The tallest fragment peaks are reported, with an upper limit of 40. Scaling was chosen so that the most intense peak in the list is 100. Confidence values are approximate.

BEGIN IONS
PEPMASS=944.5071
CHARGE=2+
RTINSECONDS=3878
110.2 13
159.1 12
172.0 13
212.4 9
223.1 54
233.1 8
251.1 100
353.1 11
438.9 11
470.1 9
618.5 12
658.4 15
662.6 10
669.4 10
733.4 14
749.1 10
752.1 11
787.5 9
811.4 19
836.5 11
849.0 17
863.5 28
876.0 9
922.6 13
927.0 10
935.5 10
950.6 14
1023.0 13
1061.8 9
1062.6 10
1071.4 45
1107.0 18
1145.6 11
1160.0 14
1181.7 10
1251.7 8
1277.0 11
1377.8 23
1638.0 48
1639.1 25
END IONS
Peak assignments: 223.1 a2, 233.1 b2-18, 251.1 b2, 863.5 y8, 876.0 y16^2+, 935.5 parent-18^2+, 1061.8 y10, 1145.6 y11-17, 1277.0 y12, 1377.8 y13, 1638.0 y15, 1639.1 y15 isotope
Peptide call: HLPYTNTVVFGGVNITR (90%)
Formula: C86H134N24O24; Backbone bonds with an ion: 6 of 16; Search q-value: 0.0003; Protein match: DEAD-box ATP-dependent RNA helicase RhpA (Mchl_2794, B7KPP7); Precursor neutral mass: 1887.000 Da; Stretches of unproven order: P3-Y4, N6-T7, F10-R17

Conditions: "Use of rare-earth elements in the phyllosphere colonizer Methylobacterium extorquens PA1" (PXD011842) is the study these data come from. In terms of species, the sample is from Methylorubrum extorquens PA1. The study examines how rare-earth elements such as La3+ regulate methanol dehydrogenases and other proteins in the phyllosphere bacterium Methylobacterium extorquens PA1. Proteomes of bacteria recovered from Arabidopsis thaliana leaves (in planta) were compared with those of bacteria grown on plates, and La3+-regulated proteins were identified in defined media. The sample: strain: PA1; material: bacterial cells. Protein digestion was performed with trypsin. Mass spectrometer Orbitrap Fusion, fragmentation HCD. Expect fragment mass errors of up to 0.5 m/z.